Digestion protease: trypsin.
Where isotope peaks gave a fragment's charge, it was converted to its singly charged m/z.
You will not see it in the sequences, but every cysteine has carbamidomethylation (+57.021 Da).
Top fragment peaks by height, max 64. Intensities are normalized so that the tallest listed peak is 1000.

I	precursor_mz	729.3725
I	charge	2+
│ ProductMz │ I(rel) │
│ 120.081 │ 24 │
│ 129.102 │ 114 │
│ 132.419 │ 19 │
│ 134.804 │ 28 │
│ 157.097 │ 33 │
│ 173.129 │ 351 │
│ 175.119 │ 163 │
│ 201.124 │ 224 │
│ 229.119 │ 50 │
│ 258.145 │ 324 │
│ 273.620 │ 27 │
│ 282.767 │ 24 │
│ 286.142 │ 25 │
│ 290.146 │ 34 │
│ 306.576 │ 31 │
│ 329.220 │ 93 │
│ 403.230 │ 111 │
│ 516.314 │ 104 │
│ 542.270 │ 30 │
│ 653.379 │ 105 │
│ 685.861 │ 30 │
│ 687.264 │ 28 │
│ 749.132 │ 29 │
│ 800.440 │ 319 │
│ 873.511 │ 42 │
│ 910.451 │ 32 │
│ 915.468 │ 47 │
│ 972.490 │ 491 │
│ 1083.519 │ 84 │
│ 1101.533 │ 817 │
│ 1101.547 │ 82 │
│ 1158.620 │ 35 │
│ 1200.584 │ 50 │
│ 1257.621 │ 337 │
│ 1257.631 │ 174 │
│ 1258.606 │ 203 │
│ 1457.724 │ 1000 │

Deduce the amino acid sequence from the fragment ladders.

Charge 2+ and m/z 729.3725 put the neutral mass of the precursor at 1456.730 Da.

Start at 19.018 (water plus a proton) and follow the y series from the C-terminus:
y1 175.119: +156.101 = R
y2 290.146: +115.027 = D
y3 403.230: +113.084 = L/I
y4 516.314: +113.084 = L/I
y5 653.379: +137.065 = H
y6 800.440: +147.061 = F
y7 915.468: +115.028 = D
y8 972.490: +57.022 = G
y9 1101.533: +129.043 = E
y 1257.621: +156.088 = tentatively R, or G + V, order unknown
Remainder from the last y ion to MH+: 200.12 = tentatively L/I + S, or T + V, order unknown

b series, N-terminal end first, starting from the mass of a proton (1.007):
b2 201.124: +200.117 = tentatively L/I + S, or T + V, order unknown
b3 258.145: +57.021 = G

Between the cleavages of b 258.145 and y 1101.533, by the precursor mass: 99.07 = V

The steps fix [200.117 Da]GVEGDFHLLDR, where a mass stands for residues that they leave open. I and L are not distinguished.

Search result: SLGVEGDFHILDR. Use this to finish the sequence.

200.117 Da is SL, whose residues add up to 200.116.
The whole peptide comes to 1456.731 Da, against 1456.730 measured.

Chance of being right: 99%
Matched peaks: y1 at 175.119 | y2 at 290.146 | y3 at 403.230 | y4 at 516.314 | y5 at 653.379 | y6 at 800.440 | y7 at 915.468 | y8 at 972.490 | y9 at 1101.533 | y11 at 1257.621 | y12 2+ at 685.861 | b2 at 201.124 | b3 at 258.145 | y9-H2O at 1083.519 | y9-H2O 2+ at 542.270 | a2 at 173.129 | GV-CO internal at 129.102 | GV internal at 157.097 | VE internal at 229.119 | GVE internal at 286.142 | F immonium at 120.081